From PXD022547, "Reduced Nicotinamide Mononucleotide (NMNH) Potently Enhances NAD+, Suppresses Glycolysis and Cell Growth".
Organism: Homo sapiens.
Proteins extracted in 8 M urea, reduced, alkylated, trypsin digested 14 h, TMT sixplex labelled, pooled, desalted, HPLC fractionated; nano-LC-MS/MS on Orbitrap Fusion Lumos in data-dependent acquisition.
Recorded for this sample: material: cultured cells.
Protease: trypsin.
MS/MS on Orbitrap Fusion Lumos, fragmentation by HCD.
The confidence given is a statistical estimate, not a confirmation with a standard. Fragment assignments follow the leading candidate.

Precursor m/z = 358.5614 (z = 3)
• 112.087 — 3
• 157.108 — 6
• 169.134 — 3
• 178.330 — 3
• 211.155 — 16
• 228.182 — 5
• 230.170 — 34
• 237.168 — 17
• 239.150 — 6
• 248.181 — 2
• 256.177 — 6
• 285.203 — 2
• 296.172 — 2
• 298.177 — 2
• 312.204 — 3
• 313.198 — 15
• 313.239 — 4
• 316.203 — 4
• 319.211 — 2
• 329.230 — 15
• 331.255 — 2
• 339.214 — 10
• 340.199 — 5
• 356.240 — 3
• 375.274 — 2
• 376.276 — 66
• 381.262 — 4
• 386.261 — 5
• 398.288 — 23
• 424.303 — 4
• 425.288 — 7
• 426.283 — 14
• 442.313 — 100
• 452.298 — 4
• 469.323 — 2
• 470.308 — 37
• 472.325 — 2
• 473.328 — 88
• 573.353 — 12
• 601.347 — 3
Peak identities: 376.276 = y1, 473.328 = y2, 237.168 = y2²⁺, 256.177 = b2, 470.308 = b4, 601.347 = b5, 239.150 = b2-NH3, 339.214 = b3-H2O, 340.199 = b3-NH3, 452.298 = b4-H2O, 228.182 = a2, 329.230 = a3, 442.313 = a4, 573.353 = a5, 112.087 = immonium R-NH3, 230.170 = cleaved tag
Peptide: RVTIMPK[TMT6plex] - 0.95
Mods: a TMT 6/10/11-plex tag on K7
Formula: C45[13C]4H89N12[15N]O11S
Monoisotopic mass: 1072.6630 Da
Error: -0.6 ppm
Share of listed intensity explained: 76%
Cleavages seen: 4 of 6
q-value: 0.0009
Order not fixed by the main ion series: R1-V2, T3-I4